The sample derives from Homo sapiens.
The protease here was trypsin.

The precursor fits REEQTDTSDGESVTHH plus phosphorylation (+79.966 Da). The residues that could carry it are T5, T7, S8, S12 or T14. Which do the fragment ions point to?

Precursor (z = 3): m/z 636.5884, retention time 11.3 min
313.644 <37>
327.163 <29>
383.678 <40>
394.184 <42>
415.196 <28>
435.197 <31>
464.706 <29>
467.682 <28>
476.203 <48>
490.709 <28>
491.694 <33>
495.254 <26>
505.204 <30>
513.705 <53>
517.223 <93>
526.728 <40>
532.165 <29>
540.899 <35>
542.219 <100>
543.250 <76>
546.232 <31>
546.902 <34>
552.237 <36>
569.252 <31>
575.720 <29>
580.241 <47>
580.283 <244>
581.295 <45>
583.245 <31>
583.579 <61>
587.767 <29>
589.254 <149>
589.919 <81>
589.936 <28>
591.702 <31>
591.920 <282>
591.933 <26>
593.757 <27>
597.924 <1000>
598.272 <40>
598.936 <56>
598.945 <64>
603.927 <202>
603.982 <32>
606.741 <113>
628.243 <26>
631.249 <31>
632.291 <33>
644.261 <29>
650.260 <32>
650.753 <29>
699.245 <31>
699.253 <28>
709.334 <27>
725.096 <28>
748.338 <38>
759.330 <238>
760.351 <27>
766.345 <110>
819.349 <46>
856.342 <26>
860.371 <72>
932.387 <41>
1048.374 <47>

It is S8, and not T7, that fits b7 at 860.371 and y9 at 1048.374. Modification at S8 explains b7 at 860.371 and y9 at 1048.374; modification at T5 does not. Localization to S8 is in line with y7++ at 383.678, y5 at 580.283 and y7 at 766.345; localization to S12 is not. Site: S8. Peptide: REEQTDTS(ph)DGESVTHH.

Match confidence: 98%
Matched peaks: 580.283 = y5, 759.330 = b6, 603.927 = p-H3PO4+++, 766.345 = y7, 543.250 = b4, 860.371 = b7, 1048.374 = y9, 394.184 = y3, 383.678 = y7++, 748.338 = y7-H2O, 313.644 = b5-H2O++, 699.245 = b12-H2O++, 591.702 = b10-NH3++, 415.196 = b3, 709.334 = y6